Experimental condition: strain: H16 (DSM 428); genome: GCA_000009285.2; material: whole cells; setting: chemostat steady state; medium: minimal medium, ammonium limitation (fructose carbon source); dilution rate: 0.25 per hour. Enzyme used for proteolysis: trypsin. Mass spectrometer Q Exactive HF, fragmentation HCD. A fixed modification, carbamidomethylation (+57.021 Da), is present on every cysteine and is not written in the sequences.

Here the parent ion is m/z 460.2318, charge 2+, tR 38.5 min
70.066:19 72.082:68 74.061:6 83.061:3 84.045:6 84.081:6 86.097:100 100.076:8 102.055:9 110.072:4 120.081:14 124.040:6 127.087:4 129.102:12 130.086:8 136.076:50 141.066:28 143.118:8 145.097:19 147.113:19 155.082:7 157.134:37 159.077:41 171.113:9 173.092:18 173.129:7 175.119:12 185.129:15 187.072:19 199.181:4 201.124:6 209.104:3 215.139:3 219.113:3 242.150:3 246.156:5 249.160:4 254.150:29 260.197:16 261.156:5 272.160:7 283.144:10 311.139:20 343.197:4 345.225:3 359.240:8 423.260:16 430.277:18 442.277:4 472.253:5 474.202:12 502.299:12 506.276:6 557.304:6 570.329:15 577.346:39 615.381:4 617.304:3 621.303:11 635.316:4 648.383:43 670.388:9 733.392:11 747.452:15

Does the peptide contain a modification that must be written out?
None to report.

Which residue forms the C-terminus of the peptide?
Lysine [K].

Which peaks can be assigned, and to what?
{"y1 +K": 147.113, "y2 +L": 260.197, "y3 +Y": 423.260, "y4 +F": 570.329, "y5 +Y": 733.392, "b2 +GE": 187.072, "y1-H2O": 129.102, "y1-NH3": 130.086, "a2": 159.077, "YFY internal": 474.202, "E-H2O immonium": 84.045, "K-NH3 immonium": 84.081, "L/I immonium": 86.097, "E immonium": 102.055, "F immonium": 120.081, "Y immonium": 136.076}

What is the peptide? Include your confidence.
GEYFYLK, probability 0.99
Probable second peptide in the scan: ATVAFALAR/2 at m/z 460.27, with b2 173.092, y1 175.119, y2 246.156, b3 272.160, b4 343.197, y3 359.240, y4 430.277, y5 577.346, y6 648.383, y7 747.452